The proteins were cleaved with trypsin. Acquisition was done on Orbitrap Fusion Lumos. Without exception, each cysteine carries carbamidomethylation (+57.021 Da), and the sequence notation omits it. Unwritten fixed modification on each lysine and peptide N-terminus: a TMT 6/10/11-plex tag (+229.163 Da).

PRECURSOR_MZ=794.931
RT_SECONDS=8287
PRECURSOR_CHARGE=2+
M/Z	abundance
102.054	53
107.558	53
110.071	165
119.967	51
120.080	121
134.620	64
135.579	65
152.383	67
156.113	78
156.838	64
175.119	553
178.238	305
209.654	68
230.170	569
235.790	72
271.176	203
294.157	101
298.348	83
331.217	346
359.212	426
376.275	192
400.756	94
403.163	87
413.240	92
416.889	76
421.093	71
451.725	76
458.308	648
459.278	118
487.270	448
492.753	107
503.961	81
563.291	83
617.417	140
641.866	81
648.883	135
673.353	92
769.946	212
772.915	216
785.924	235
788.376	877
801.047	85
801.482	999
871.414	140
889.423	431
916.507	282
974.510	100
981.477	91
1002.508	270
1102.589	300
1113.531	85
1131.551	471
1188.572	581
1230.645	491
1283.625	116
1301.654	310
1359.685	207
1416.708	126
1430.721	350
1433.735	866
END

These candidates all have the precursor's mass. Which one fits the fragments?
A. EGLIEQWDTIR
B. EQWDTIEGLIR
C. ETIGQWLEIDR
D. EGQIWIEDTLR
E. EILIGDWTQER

(B)

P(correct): 0.99
Assignments: 102.054 [immonium E]; 175.119 [y1]; 230.170 [tag ion]; 271.176 [y2-NH3]; 331.217 [a1]; 359.212 [b1]; 403.163 [int WDT]; 413.240 [int IEGL]; 458.308 [y4]; 459.278 [a2]; 487.270 [b2]; 673.353 [b3]; 785.924 [precursor-H2O 2+]; 788.376 [b4]; 801.482 [y7]; 871.414 [b5-H2O]; 889.423 [b5]; 916.507 [y8]; 974.510 [a6]; 1002.508 [b6]; 1102.589 [y9]; 1113.531 [b7-H2O]; 1131.551 [b7]; 1188.572 [b8]; 1230.645 [y10]; 1301.654 [b9]